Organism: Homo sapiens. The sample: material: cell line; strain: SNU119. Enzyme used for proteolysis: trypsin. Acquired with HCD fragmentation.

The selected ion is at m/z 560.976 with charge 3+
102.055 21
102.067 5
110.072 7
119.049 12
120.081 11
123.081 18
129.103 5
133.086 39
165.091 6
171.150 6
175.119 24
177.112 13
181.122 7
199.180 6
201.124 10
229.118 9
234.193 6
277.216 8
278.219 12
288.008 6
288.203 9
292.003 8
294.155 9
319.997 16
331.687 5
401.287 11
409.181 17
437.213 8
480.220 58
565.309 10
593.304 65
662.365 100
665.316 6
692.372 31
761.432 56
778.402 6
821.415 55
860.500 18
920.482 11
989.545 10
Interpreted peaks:
175.119  y1
288.203  y2
401.287  y3
662.365  y5
331.687  y5++
761.432  y6
860.500  y7
989.545  y8
294.155  b2
409.181  b3
480.220  b4
593.304  b5
692.372  b6
821.415  b7
920.482  b8
129.103  a1
565.309  a5
201.124  internal VT
229.118  internal VE
437.213  internal HDAI
102.055  E immonium
110.072  H immonium
Top candidate: [Carbamyl]-LHDAIVEVVTC[Carbamidomethyl]LLR
Estimated probability: 0.99
Modifications: carbamylation on the N-terminus and carbamidomethylation on C11
Molecular formula: C73H125N21O22S
Bond coverage: 11 of 13
Protein: Dynamin-1-like protein (DNM1L, O00429)
Residues: 460-473